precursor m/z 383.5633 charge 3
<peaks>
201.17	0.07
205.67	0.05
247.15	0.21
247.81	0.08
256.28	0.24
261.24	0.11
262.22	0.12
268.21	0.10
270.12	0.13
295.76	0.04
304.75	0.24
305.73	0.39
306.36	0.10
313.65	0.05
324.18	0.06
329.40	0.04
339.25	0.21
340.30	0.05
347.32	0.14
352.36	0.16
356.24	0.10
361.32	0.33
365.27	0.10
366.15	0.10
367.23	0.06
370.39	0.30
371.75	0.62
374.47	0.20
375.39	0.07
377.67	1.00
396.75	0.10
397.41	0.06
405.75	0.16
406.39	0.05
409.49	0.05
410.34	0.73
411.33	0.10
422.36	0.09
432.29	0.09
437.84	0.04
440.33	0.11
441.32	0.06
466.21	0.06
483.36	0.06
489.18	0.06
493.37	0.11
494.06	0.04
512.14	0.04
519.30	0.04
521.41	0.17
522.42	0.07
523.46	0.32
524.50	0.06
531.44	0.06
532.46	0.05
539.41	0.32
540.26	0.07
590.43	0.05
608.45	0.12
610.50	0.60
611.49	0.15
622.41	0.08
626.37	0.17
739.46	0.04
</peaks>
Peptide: ER[Label:13C(6)15N(4)]SGVSLAALK[Label:13C(6)15N(2)]
Probability correct: 99%
Other contenders: nothing close
Modifications: a heavy SILAC label on R2 and a heavy SILAC label on K11; Elemental formula: C36[13C]12H87N9[15N]6O16; Monoisotopic mass: 1147.6680 Da; Precursor error: +0.1 ppm; Intensity explained: 60%; Bond coverage: 5 of 10; Neutral mass: 1147.668 Da; Order not shown by the fragments: E1-G4, A9-K11
Identified fragments: [(339.25, "y3 +ALK[Label:13C(6)15N(2)]"), (410.34, "y4 +A"), (523.46, "y5 +L"), (262.22, "y5^2"), (610.50, "y6 +S"), (305.73, "y6^2"), (440.33, "b4"), (539.41, "b5 +V"), (626.37, "b6 +S"), (739.46, "b7 +L"), (370.39, "b7^2"), (405.75, "b8^2 +A"), (365.27, "b3-H2O"), (261.24, "b5-H2O^2"), (304.75, "b6-H2O^2"), (361.32, "b7-H2O^2"), (396.75, "b8-H2O^2"), (432.29, "b9-H2O^2"), (268.21, "y2 or a2"), (377.67, "precursor-H2O^3"), (411.33, "y4+i"), (524.50, "y5+i"), (540.26, "b5+i"), (611.49, "y6+i")]

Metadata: Taxon: Mus musculus. Sample details: strain: MIN6; material: cell lysate; treatment: RNA pull-down; bait: Pax6os1 (heavy) mixed with Slc16a1 3' UTR control (light). The peptides result from digestion with trypsin. Spectra from Orbitrap Fusion, fragmentation method CID. Fragment tolerance: 0.5 m/z.